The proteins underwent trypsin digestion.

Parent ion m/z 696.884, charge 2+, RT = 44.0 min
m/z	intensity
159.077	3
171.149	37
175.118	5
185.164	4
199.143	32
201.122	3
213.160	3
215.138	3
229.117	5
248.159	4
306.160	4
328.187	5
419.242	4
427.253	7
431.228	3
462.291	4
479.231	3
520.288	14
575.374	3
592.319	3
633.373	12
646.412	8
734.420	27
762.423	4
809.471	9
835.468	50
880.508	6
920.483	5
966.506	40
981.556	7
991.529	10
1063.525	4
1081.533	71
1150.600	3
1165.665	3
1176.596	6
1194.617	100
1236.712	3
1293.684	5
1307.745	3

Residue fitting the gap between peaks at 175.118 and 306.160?
The gap comes to 131.042. The residue that fits is methionine (M), residue mass 131.040.

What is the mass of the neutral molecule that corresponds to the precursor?
Neutral mass: 1391.753 Da; formula: (m/z − 1.00728) × 2.

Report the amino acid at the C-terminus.
Arginine, R.

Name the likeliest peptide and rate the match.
{"VVLDMTTLTIMR": "99%"}

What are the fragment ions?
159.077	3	unassigned
171.149	37	a2
175.118	5	y1
185.164	4	int(VL-CO)
199.143	32	b2
201.122	3	int(LD-CO)
213.160	3	int(VL)
215.138	3	int(TL)
229.117	5	int(LD)
248.159	4	unassigned
306.160	4	y2
328.187	5	int(VLD)
419.242	4	y3
427.253	7	b4
431.228	3	unassigned
462.291	4	unassigned
479.231	3	unassigned
520.288	14	y4
575.374	3	unassigned
592.319	3	unassigned
633.373	12	y5
646.412	8	unassigned
734.420	27	y6
762.423	4	unassigned
809.471	9	unassigned
835.468	50	y7
880.508	6	unassigned
920.483	5	unassigned
966.506	40	y8
981.556	7	unassigned
991.529	10	unassigned
1063.525	4	y9-H2O
1081.533	71	y9
1150.600	3	unassigned
1165.665	3	unassigned
1176.596	6	y10-H2O
1194.617	100	y10
1236.712	3	unassigned
1293.684	5	y11
1307.745	3	unassigned

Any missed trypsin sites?
None present.